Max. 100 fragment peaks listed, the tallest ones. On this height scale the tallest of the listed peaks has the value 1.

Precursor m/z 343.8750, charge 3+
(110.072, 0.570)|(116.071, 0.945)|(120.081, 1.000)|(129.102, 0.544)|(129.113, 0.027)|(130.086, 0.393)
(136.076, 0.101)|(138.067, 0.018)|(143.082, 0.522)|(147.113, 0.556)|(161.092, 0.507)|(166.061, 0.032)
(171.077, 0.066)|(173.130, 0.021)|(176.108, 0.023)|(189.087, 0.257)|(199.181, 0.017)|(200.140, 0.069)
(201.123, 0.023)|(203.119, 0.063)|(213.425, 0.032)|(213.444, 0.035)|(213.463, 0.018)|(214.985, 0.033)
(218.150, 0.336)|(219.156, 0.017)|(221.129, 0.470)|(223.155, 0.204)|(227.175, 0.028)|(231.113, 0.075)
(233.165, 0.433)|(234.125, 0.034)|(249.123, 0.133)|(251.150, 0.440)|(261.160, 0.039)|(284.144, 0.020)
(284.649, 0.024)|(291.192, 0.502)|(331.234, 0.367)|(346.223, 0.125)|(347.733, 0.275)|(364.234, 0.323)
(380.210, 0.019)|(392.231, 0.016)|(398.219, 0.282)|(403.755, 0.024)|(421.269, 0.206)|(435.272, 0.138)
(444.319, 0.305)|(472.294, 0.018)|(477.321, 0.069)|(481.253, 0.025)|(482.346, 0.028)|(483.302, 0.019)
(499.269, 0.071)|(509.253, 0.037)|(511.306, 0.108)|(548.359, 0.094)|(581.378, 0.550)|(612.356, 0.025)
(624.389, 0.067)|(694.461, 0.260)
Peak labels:
147.113: y1
218.150: y2
331.234: y3
444.319: y4
581.378: y5
291.192: y5 2+
694.461: y6
347.733: y6 2+
421.269: y7 2+
189.087: b2
129.102: y1-H2O
130.086: y1-NH3
200.140: y2-H2O
201.123: y2-NH3
171.077: b2-H2O
284.649: b5-H2O 2+
161.092: a2
199.181: internal IL-CO
221.129: internal TF-CO
223.155: internal LH-CO
227.175: internal IL
231.113: internal TF-H2O
233.165: internal FL-CO
249.123: internal TF
251.150: internal LH
261.160: internal FL
364.234: internal LHI
398.219: internal FLH
435.272: internal HILA
477.321: internal LHIL
499.269: internal TFLH
511.306: internal FLHI
110.072: immonium H
120.081: immonium F
219.156: y2 M+1
Interpretation: STFLHILAK (0.99)
Modifications: none; Error: +1.3 ppm; Matched intensity: 80%; Bonds covered: 7 of 8; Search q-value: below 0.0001; Organism: Mus musculus; Stretches of unproven order: S1-T2

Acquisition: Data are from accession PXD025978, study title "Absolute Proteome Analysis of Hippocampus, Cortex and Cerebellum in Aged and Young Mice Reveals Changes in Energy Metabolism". Organism of origin: Mus musculus. Experimental condition: strain: C57BL/10J; extract: SDS lysate, MED FASP LysC and trypsin digest. enzyme=trypsin. Recorded with HCD fragmentation (instrument: Q Exactive HF).